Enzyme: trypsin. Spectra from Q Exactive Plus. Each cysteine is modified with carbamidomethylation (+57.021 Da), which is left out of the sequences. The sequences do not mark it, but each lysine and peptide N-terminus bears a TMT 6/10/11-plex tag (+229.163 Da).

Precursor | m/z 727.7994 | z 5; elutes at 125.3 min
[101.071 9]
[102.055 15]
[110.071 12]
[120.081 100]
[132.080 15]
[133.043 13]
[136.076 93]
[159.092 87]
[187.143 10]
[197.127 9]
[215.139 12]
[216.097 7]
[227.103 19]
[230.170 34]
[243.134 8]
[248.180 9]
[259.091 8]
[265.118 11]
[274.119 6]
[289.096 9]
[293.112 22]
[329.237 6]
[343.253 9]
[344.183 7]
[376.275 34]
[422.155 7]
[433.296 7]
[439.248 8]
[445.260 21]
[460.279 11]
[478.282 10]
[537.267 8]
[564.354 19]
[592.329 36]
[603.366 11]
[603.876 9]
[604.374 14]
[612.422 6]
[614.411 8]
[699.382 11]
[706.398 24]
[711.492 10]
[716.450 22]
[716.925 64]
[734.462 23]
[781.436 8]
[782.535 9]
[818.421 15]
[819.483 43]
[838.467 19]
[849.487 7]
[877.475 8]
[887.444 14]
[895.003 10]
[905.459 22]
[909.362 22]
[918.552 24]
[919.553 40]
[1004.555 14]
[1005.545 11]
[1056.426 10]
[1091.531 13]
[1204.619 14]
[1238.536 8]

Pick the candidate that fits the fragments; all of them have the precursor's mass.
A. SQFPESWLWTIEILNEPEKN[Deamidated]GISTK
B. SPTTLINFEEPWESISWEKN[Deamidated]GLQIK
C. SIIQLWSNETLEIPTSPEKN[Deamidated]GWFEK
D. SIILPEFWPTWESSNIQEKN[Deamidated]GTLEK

The answer is A.

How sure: 99%
What each peak is: imm(F) at 120.081, imm(W) at 159.092, y9++ at 716.925, b3 at 592.329, whole tag at 230.170, y1 at 376.275, y5 at 734.462, y5-H2O at 716.450, b6 at 905.459, b2 at 445.260, y3 at 564.354, y11++ at 838.467, internal PE at 227.103, b5 at 818.421, imm(E) at 102.055, b8 at 1204.619, b6-H2O at 887.444, b7 at 1091.531, internal TI at 215.139, internal PEKN[Deamidated] at 699.382, y12++ at 895.003, y9+++ at 478.282, internal TI-CO at 187.143, imm(Q) at 101.071, y7++ at 603.876, internal TI-H2O at 197.127, y10++ at 781.436, internal IE at 243.134, internal TIE at 344.183, y6 at 849.487, internal SW at 274.119